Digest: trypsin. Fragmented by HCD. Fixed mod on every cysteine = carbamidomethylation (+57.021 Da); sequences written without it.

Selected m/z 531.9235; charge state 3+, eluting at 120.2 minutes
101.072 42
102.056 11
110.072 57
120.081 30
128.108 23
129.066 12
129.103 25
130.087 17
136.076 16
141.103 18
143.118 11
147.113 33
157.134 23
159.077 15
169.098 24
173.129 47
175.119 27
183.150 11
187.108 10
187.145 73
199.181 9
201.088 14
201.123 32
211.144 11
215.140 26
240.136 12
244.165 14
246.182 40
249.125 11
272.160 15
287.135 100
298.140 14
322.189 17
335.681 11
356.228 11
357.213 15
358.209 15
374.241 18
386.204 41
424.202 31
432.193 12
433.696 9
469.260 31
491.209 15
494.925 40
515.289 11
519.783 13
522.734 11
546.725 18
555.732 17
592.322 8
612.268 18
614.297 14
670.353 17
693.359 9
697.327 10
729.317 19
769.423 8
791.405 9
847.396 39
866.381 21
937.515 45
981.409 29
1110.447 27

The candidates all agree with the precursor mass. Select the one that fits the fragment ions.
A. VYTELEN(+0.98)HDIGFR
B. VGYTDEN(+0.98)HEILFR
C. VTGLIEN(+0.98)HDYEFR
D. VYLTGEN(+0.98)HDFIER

It's C: VTGLIEN(+0.98)HDYEFR. b and y ions matched to peaks: 2 for A, 2 for B, 13 for C and 1 for D.

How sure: almost certain
Ions assigned: 102.056 -> E immonium | 110.072 -> H immonium | 120.081 -> F immonium | 136.076 -> Y immonium | 173.129 -> a2 | 175.119 -> y1 | 201.123 -> b2 | 240.136 -> b3-H2O | 272.160 -> TGL internal | 322.189 -> y2 | 433.696 -> y6++ | 491.209 -> y7++ | 546.725 -> y8-H2O++ | 555.732 -> y8++ | 612.268 -> y9++ | 614.297 -> y4 | 697.327 -> y11++ | 729.317 -> y5 | 866.381 -> y6 | 981.409 -> y7 | 1110.447 -> y8